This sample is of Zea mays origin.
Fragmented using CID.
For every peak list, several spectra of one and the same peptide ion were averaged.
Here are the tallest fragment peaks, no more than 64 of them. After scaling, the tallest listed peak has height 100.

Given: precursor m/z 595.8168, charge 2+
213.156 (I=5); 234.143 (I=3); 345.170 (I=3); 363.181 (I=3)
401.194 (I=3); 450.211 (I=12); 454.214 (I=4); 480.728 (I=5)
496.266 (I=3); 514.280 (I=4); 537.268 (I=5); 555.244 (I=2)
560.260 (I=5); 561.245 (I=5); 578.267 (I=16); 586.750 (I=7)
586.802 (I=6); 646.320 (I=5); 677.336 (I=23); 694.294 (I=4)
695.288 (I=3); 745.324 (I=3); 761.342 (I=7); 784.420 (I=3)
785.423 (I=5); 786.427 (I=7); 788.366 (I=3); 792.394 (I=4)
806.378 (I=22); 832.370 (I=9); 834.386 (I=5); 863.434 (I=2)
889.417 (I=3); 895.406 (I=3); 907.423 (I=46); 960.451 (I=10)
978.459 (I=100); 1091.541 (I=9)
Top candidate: VIATEVQSESK 99%
Mods: none
Monoisotopic mass: 1189.6190 Da
Intensity explained: 81%
Bonds covered: 9 of 10
Stretches of unproven order: S10-K11
Assignments: b2 = 213.156, y2 = 234.143, y3-H2O = 345.170, y3 = 363.181, internal ATEV = 401.194, y4 = 450.211, y8++ = 454.214, y9-H2O++ = 480.728, b5-H2O = 496.266, b5 = 514.280, y10-H2O++ = 537.268, y5-H2O = 560.260, y5-NH3 = 561.245, y5 = 578.267, parent-H2O++ = 586.802, y6 = 677.336, y7-H2O = 788.366, y7 = 806.378, y8-H2O = 889.417, y8 = 907.423, y9-H2O = 960.451, y9 = 978.459, y10 = 1091.541